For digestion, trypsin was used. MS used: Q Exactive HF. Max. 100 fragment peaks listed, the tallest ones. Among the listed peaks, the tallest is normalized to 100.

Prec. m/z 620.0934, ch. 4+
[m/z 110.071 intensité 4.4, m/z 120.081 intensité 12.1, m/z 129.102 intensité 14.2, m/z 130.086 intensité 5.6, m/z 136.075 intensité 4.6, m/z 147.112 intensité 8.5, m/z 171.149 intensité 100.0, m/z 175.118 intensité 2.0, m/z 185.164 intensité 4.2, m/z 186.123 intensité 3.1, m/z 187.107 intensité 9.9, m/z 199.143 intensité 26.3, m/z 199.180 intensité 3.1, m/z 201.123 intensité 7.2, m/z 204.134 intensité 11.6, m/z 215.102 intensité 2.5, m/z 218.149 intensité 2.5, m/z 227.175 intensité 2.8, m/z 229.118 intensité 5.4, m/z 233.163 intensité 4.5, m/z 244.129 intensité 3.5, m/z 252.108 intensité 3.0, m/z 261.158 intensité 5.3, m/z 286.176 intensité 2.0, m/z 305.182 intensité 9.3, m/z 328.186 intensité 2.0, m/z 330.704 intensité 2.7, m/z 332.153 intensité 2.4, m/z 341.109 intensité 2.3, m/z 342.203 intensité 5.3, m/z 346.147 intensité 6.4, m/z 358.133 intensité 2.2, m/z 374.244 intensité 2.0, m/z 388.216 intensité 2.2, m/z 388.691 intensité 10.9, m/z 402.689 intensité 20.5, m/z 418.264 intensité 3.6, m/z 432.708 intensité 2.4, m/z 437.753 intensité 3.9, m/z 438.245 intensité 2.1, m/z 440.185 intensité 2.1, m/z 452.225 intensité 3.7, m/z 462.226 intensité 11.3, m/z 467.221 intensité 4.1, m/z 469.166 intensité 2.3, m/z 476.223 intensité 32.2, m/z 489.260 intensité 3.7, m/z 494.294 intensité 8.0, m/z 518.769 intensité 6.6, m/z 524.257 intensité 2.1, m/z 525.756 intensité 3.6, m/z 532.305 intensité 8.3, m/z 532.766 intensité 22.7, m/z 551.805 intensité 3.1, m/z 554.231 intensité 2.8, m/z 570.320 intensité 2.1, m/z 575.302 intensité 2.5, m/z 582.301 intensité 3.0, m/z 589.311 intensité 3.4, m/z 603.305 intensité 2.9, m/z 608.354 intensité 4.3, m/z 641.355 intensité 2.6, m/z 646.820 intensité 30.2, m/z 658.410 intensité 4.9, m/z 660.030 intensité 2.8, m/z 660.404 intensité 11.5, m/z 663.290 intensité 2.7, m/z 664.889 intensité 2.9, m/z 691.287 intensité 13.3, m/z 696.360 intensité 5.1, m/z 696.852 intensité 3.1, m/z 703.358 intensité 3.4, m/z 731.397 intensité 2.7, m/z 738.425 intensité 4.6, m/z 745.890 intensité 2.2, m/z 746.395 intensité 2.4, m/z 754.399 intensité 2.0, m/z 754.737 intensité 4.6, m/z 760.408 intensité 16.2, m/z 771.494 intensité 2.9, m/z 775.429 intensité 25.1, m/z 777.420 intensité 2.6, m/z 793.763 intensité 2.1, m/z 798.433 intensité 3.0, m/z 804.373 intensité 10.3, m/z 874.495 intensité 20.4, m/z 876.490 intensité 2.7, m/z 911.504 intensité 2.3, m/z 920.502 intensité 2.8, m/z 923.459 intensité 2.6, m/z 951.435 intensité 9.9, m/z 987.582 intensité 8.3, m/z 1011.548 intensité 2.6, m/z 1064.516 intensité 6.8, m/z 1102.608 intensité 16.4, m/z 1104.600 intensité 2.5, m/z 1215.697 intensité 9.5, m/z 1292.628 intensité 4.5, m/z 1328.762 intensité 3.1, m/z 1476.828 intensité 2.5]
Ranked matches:
* VVSGGTHNHLFLLDLVDKNLTGK, 99%
Elemental formula: C111H181N31O33 | Theoretical neutral mass: 2476.3438 Da | Mass error: +0.3 ppm | Explained intensity: 58% | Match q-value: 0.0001
Interpreted peaks:
171.149	a2
199.143	b2
775.429	y7
874.495	y8
1102.608	y10
760.408	y21(3+)
129.102	y1-H2O
120.081	imm F
204.134	y2
660.404	y6
187.107	y2-NH3
1215.697	y11
305.182	y3
147.112	y1
532.305	y5
987.582	y9
494.294	y9(2+)
201.123	y4-NH3(2+)
130.086	y1-NH3
229.118	LD internal
261.158	LF internal
342.203	LLD internal
738.425	y13(2+)
233.163	LF-CO internal
110.071	imm H
608.354	y11(2+)
437.753	y8(2+)
418.264	y4
244.129	DK internal
1328.762	y12
199.180	LL-CO internal
186.123	y2-H2O
551.805	y10(2+)
252.108	HN internal
664.889	y12(2+)
227.175	LL internal
731.397	y20(3+)
330.704	y6(2+)
215.102	VD internal
746.395	b14(2+) isotope
911.504	y16-H2O(2+)
745.890	b14(2+)
388.216	y7(2+)
374.244	LFL internal
286.176	b3
328.186	DLV internal